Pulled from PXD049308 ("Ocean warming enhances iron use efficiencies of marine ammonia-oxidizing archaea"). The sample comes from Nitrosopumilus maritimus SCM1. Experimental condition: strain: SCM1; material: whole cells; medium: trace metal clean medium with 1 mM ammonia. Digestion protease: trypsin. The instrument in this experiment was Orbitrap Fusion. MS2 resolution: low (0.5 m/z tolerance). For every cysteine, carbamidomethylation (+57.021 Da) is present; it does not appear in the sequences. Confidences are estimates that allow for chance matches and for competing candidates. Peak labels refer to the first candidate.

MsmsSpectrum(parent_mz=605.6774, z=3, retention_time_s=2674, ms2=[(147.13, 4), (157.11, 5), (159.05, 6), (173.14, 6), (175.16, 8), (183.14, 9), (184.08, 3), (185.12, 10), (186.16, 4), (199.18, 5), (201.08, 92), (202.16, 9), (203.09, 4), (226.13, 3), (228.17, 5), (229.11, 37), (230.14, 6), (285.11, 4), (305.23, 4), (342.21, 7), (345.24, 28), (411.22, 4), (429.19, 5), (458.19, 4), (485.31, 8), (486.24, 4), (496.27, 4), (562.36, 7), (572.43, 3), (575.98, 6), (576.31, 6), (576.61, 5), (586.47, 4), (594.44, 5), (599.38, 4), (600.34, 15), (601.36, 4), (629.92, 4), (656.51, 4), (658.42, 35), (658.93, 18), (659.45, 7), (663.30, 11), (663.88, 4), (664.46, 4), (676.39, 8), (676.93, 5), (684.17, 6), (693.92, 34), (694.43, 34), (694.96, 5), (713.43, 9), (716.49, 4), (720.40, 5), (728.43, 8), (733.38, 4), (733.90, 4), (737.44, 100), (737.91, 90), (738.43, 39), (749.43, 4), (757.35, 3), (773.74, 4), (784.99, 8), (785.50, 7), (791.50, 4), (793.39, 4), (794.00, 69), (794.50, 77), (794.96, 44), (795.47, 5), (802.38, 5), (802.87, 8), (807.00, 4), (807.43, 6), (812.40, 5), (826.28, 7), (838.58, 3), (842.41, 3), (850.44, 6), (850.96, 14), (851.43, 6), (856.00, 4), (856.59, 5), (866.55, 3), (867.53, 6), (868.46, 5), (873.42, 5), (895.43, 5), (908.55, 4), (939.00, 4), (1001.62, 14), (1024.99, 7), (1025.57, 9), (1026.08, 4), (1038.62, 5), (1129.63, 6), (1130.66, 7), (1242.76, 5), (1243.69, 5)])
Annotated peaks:
mz,ion
175.16,y(1) +R
345.24,y(3) +GL
720.40,y(6) +IFD
791.50,y(7) +A
1001.62,y(9) +PI
629.92,y(11)^2+ +TR
693.92,y(13)^2+ +AG
737.44,y(14)^2+ +S
794.00,y(15)^2+ +L
850.96,y(16)^2+ +I
229.11,b(2) +DI
342.21,b(3) +L
429.19,b(4) +S
728.43,y(14)-H2O^2+
201.08,a(2)
658.42,b(7) or y(12)^2+
Top hit: DILSAGTRPIAIFDGLR
Estimated confidence: high, 99%
Mods: none
Elemental formula: C81H135N23O24
Precursor error: +2.9 ppm
Backbone bonds with an ion: 10 of 16
Organism: Nitrosopumilus maritimus
Precursor neutral mass: 1814.010 Da
Stretches of unproven order: A5-G6, T7-R8, P9-I10, I12-D14, G15-L16